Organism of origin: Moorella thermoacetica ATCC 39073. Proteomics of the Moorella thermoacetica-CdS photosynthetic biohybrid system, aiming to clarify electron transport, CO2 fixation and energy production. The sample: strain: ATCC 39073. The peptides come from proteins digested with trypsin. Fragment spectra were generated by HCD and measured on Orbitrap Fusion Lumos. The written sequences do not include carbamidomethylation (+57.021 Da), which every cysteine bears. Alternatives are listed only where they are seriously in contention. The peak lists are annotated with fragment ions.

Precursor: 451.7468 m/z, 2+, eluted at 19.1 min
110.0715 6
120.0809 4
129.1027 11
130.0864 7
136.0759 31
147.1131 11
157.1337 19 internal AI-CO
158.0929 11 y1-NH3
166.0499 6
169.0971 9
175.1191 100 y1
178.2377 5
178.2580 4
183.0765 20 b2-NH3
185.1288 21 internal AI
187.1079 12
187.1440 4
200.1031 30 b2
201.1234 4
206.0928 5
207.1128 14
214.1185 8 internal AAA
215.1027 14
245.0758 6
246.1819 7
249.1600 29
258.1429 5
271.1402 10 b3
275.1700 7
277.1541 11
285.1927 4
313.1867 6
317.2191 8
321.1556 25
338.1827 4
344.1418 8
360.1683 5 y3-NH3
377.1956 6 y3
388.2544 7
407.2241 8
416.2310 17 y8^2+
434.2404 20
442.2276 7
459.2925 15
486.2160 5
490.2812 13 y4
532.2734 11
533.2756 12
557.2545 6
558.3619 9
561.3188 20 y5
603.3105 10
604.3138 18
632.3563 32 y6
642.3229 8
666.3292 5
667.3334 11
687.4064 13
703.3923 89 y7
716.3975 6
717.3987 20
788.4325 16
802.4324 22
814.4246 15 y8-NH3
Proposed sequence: AQAAAIMAR [very strong]
Modifications: none
Formula: C37H67N13O11S
Precursor error: -1.5 ppm
Intensity explained: 46%
Order not shown by the fragments: M7-A8